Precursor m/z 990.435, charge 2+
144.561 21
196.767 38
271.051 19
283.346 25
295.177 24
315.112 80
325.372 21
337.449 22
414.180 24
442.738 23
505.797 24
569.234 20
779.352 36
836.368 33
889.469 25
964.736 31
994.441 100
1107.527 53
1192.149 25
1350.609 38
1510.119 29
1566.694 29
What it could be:
1) GPC[+57.0215]VSENEIGTGGTC[+57.0215]QWK	highly likely, 90%
Chemical formula: C81H126N24O30S2
Theoretical neutral mass: 1978.8513 Da
Share of listed intensity explained: 53%
Backbone bonds with an ion: 7 of 17
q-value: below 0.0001
From protein: Protein transport protein SEC23 (sec23a, A0A8P4FZ68)
Location: 429-446
Precursor neutral mass: 1978.855 Da
Residues the ladder does not order: G1-C3, S5-E6, N7-E8, G10-T11, G13-K18
Fragment annotation:
779.352: y6
836.368: y7
994.441: y9
1107.527: y10
1350.609: y12
1566.694: y14
315.112: b3
414.180: b4

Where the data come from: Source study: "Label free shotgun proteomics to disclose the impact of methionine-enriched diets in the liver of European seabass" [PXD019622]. The sample derives from Dicentrarchus labrax. Liver protein extracted in urea/thiourea/CHAPS, 2-D cleanup, SP3 preparation, Trypsin/LysC digestion; nanoLC on 50 cm C18 EASY-Spray column coupled to Q Exactive, positive DDA top-10 HCD; TOP3 precursor-intensity label-free quantification. Sample details: material: liver; time: 85 days of feeding. The proteins had been digested by trypsin. For these measurements the instrument was Q Exactive.